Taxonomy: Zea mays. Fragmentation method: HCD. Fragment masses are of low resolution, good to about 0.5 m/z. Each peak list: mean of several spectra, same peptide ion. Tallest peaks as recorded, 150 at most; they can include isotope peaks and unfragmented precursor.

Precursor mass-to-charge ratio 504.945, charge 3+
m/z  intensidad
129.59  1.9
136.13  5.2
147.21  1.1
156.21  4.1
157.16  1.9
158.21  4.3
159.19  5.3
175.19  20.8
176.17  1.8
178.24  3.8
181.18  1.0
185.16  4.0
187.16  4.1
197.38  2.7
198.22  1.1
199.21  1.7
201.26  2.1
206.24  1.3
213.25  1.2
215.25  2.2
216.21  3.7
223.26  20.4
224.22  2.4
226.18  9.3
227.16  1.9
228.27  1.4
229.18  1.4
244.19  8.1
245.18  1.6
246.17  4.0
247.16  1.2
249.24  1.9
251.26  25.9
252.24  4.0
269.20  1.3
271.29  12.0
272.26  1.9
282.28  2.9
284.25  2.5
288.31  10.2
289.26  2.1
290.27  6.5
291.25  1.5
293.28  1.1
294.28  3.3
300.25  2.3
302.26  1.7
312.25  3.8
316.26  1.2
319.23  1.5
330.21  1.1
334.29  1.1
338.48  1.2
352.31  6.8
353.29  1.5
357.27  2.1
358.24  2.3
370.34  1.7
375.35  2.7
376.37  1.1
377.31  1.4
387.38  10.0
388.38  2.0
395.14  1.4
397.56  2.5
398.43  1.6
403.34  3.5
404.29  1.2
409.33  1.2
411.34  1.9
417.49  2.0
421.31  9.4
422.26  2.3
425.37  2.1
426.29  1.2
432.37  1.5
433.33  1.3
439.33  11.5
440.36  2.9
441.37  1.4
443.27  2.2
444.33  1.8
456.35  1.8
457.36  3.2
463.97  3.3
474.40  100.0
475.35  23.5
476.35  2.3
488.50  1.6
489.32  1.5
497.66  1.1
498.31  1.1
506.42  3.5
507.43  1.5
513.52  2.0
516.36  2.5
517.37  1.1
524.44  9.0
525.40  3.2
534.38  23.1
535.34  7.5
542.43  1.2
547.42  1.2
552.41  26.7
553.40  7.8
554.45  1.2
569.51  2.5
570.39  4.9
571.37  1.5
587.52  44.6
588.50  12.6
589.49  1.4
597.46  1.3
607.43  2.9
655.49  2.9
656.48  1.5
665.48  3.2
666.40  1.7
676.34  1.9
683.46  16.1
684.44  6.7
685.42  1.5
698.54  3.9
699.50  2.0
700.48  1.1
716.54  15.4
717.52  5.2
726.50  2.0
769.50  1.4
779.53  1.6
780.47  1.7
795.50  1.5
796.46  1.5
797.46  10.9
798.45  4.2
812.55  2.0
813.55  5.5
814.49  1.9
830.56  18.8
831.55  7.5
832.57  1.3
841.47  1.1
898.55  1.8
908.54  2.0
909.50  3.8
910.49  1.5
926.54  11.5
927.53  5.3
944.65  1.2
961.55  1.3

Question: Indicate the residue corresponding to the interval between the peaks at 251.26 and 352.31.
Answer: The difference is 101.05, which corresponds to threonine (T), residue mass 101.05.

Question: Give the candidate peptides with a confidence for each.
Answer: HITSLMNEISVLR
Reliability: 99%

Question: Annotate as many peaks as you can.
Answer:
| m/z | ion |
|---|---|
| 474.40 | y4 |
| 587.52 | y5 |
| 552.41 | b5 |
| 251.26 | b2 |
| 475.35 | y4 isotope |
| 534.38 | b5-H2O |
| 175.19 | y1 |
| 223.26 | a2 |
| 830.56 | y7 |
| 683.46 | b6 |
| 716.54 | y6 |
| 588.50 | y5 isotope |
| 271.29 | y2-NH3 |
| 439.33 | b4 |
| 926.54 | b8 |
| 797.46 | b7 |
| 288.31 | y2 |
| 387.38 | y3 |
| 421.31 | b4-H2O |
| 524.44 | a5 |
| 553.40 | b5 isotope |
| 535.34 | b5-H2O isotope |
| 831.55 | y7 isotope |
| 352.31 | b3 |
| 684.44 | b6 isotope |
| 927.53 | b8 isotope |
| 717.52 | y6 isotope |
| 158.21 | y1-NH3 |
| 798.45 | b7 isotope |
| 457.36 | y4-NH3 |
| 665.48 | b6-H2O |
| 440.36 | b4 isotope |
| 569.51 | y5-H2O |
| 422.26 | b4-H2O isotope |
| 388.38 | y3 isotope |
| 908.54 | b8-H2O |
| 666.40 | b6-H2O isotope |
| 353.29 | b3 isotope |